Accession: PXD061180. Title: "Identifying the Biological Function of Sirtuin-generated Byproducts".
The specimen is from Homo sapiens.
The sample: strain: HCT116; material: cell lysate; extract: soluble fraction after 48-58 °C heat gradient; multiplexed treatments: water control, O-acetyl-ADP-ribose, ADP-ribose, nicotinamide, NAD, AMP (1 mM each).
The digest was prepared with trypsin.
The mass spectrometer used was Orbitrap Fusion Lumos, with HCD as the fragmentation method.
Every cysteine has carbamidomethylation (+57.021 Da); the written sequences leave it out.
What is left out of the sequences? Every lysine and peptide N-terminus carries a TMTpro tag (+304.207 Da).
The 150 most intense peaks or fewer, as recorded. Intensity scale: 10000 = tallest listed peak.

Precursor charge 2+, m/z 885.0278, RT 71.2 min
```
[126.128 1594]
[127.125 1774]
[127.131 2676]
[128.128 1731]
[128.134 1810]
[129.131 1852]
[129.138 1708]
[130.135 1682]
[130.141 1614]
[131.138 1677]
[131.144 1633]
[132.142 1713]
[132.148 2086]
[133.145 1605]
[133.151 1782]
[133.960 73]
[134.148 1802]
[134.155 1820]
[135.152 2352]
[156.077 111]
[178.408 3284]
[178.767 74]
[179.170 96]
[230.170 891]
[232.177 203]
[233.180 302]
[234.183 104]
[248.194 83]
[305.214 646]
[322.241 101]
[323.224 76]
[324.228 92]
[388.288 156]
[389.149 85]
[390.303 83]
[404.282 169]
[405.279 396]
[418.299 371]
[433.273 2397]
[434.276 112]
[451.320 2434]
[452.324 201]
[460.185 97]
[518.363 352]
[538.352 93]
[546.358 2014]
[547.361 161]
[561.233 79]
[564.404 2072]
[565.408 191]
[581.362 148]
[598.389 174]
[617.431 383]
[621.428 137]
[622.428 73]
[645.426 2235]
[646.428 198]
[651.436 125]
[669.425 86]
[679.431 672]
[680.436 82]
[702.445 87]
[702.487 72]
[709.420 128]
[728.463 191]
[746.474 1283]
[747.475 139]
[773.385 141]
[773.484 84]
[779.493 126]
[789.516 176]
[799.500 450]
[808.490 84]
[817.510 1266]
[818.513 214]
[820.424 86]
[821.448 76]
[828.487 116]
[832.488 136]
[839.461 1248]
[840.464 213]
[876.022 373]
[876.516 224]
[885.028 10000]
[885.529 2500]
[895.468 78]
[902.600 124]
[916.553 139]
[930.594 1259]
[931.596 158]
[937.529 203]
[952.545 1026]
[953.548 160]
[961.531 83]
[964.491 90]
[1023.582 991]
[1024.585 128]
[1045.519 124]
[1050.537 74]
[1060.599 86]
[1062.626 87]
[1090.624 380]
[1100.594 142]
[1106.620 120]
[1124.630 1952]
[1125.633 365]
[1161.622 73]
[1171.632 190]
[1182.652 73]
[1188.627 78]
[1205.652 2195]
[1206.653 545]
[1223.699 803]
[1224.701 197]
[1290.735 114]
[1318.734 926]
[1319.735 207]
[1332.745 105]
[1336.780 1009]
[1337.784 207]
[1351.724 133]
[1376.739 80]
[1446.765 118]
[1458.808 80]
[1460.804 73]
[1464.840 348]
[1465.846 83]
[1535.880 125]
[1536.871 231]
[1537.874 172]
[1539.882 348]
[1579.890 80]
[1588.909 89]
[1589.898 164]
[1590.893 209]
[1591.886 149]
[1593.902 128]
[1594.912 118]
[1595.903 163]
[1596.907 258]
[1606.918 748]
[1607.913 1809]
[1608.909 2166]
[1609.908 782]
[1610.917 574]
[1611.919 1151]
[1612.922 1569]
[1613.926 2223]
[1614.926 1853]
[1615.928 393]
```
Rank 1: QLVTALCDIK
How sure: 99%
Runners-up: none in contention
Monoisotopic mass: 1768.0414 Da; Error: -0.2 ppm; Bonds covered: 9 of 9; Species: Homo sapiens; Observed mass: 1768.041 Da; Termini: one end was not made by the enzyme
Ions assigned: 126.128 tag reporter, 127.125 tag reporter, 127.131 tag reporter, 128.128 tag reporter, 128.134 tag reporter, 129.131 tag reporter, 129.138 tag reporter, 130.135 tag reporter, 130.141 tag reporter, 131.138 tag reporter, 131.144 tag reporter, 132.142 tag reporter, 132.148 tag reporter, 133.145 tag reporter, 133.151 tag reporter, 134.148 tag reporter, 134.155 tag reporter, 135.152 tag reporter, 305.214 cleaved tag, 389.149 internal LCD, 405.279 a1, 433.273 b1, 434.276 b1 iso1, 451.320 y1, 452.324 y1 iso1, 460.185 internal ALCD, 518.363 a2, 546.358 b2, 547.361 b2 iso1, 564.404 y2, 565.408 y2 iso1, 617.431 a3, 645.426 b3, 646.428 b3 iso1, 679.431 y3, 680.436 y3 iso1, 728.463 b4-H2O, 746.474 b4, 747.475 b4 iso1, 789.516 a5, 799.500 b5-H2O, 817.510 b5, 818.513 b5 iso1, 821.448 y4-H2O, 839.461 y4, 840.464 y4 iso1, 876.022 parent-H2O²⁺, 876.516 parent-H2O²⁺ iso1, 885.028 parent²⁺, 885.529 parent²⁺ iso1, 902.600 a6, 930.594 b6, 931.596 b6 iso1, 952.545 y5, 953.548 y5 iso1, 1023.582 y6, 1024.585 y6 iso1, 1062.626 a7, 1090.624 b7, 1106.620 y7-H2O, 1124.630 y7, 1125.633 y7 iso1, 1188.627 b8-NH3, 1205.652 b8, 1206.653 b8 iso1, 1223.699 y8, 1224.701 y8 iso1, 1290.735 a9, 1318.734 b9, 1319.735 b9 iso1, 1336.780 y9, 1337.784 y9 iso1